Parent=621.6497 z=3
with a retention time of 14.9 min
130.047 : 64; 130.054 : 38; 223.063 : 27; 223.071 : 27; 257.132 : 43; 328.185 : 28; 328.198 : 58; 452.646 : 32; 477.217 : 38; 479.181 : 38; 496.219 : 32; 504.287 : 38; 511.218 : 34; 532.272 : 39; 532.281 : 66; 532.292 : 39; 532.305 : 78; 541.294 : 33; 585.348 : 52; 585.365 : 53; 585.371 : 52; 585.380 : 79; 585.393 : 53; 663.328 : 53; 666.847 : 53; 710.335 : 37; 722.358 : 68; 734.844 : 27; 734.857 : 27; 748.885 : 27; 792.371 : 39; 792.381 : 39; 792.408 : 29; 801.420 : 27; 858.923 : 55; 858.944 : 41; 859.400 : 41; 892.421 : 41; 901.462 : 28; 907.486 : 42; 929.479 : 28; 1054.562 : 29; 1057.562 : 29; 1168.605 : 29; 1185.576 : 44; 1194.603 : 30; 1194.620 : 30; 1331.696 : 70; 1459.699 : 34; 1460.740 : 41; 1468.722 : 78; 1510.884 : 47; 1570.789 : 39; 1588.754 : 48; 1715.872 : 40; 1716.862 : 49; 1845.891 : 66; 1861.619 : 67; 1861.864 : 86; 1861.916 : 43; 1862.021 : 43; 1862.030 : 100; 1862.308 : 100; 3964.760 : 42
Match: [Gln->pyro-Glu]-QAVLHMEQRKQQQQQ
How sure: confident, 99%
Mods: cyclisation to pyroglutamate on the N-terminus | Chemical formula: C77H127N27O25S | Calculated mass: 1861.9217 Da | Precursor error: +3.0 ppm | Matched intensity: 21% | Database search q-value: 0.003 | Taxon: Homo sapiens | Precursor neutral mass: 1861.927 Da
Peak annotations:
130.047 : 64 y1-NH3; 130.054 : 38 none; 223.063 : 27 none; 223.071 : 27 none; 257.132 : 43 none; 328.185 : 28 none; 328.198 : 58 none; 452.646 : 32 none; 477.217 : 38 none; 479.181 : 38 none; 496.219 : 32 none; 504.287 : 38 a5; 511.218 : 34 none; 532.272 : 39 none; 532.281 : 66 none; 532.292 : 39 b5; 532.305 : 78 none; 541.294 : 33 none; 585.348 : 52 none; 585.365 : 53 none; 585.371 : 52 none; 585.380 : 79 none; 585.393 : 53 none; 663.328 : 53 b6; 666.847 : 53 b11²⁺; 710.335 : 37 none; 722.358 : 68 b12-NH3²⁺; 734.844 : 27 none; 734.857 : 27 y11²⁺; 748.885 : 27 none; 792.371 : 39 b7; 792.381 : 39 none; 792.408 : 29 none; 801.420 : 27 none; 858.923 : 55 none; 858.944 : 41 b14²⁺; 859.400 : 41 none; 892.421 : 41 none; 901.462 : 28 none; 907.486 : 42 none; 929.479 : 28 none; 1054.562 : 29 none; 1057.562 : 29 none; 1168.605 : 29 none; 1185.576 : 44 none; 1194.603 : 30 none; 1194.620 : 30 none; 1331.696 : 70 none; 1459.699 : 34 none; 1460.740 : 41 b12; 1468.722 : 78 y11; 1510.884 : 47 none; 1570.789 : 39 b13-H2O; 1588.754 : 48 none; 1715.872 : 40 none; 1716.862 : 49 b14; 1845.891 : 66 none; 1861.619 : 67 none; 1861.864 : 86 none; 1861.916 : 43 none; 1862.021 : 43 none; 1862.030 : 100 none; 1862.308 : 100 none; 3964.760 : 42 none

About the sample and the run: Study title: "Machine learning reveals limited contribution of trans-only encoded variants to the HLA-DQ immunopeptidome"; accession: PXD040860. The sample material stems from Homo sapiens. Sample conditions: run type: fraction series; strain: IHW09043; material: HLA-homozygous B lymphoblastoid cells; medium: RPMI with 15% fetal bovine serum and sodium pyruvate; extract: HLA-DQ-bound peptides (SPVL3 antibody affinity eluate); fraction: RP-HPLC fraction 15. Digestion protocol: none (no protease). Acquisition instrument: TripleTOF 5600.